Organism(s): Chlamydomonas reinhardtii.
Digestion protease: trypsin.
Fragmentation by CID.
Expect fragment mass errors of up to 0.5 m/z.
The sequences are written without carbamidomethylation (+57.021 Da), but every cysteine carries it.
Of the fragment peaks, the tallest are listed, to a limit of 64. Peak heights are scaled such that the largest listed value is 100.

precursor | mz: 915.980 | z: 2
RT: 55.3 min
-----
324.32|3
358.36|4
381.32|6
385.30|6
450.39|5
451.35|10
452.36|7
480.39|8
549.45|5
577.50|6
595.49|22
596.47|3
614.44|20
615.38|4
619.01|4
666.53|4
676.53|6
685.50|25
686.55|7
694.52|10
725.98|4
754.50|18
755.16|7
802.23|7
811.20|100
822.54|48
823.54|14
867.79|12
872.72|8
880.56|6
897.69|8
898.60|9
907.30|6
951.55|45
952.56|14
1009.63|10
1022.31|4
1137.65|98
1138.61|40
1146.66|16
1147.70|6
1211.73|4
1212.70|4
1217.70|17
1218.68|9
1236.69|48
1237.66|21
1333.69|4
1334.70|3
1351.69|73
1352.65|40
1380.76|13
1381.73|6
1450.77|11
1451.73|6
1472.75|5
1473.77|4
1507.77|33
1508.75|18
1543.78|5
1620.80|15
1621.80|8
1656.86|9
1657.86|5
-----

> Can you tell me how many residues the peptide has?
15 residues long.

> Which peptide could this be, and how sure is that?
* PILGVDVWEHAYYLR, firm, 99%

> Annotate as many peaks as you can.
y13 2+	811.20
y8	1137.65
y10	1351.69
y6	822.54
y9	1236.69
y7	951.55
y10 M+1	1352.65
y8 M+1	1138.61
y12	1507.77
y5	685.50
b6	595.49
y9 M+1	1237.66
y4	614.44
y12 M+1	1508.75
y12 2+	754.50
b11	1217.70
b10	1146.66
y13	1620.80
y6 M+1	823.54
y7 M+1	952.56
b12	1380.76
y14 2+	867.79
y11	1450.77
b9	1009.63
b7	694.52
y3	451.35
b14	1656.86
b5	480.39
y13 M+1	1621.80
y5 M+1	686.55
b8	880.56
b10 M+1	1147.70
b12 M+1	1381.73
b6-H2O	577.50
y11 M+1	1451.73
b4	381.32
b14 M+1	1657.86
b13	1543.78
a7	666.53
y4 M+1	615.38
y9 2+	619.01
y10-H2O	1333.69
y11 2+	725.98
b3	324.32

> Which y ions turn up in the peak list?
y3, y4, y5, y6, y7, y8, y9, y10, y11, y12, y13 and y14.

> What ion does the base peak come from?
Peak at m/z 811.20, assigned y13 2+: the last 13 residues (LGVDVWEHAYYLR), charge 2+.

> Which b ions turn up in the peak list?
b3, b4, b5, b6, b7, b8, b9, b10, b11, b12, b13 and b14.

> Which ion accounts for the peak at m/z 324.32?
That's b3 at m/z 324.32, in other words the first 3 residues (PIL), charge 1+.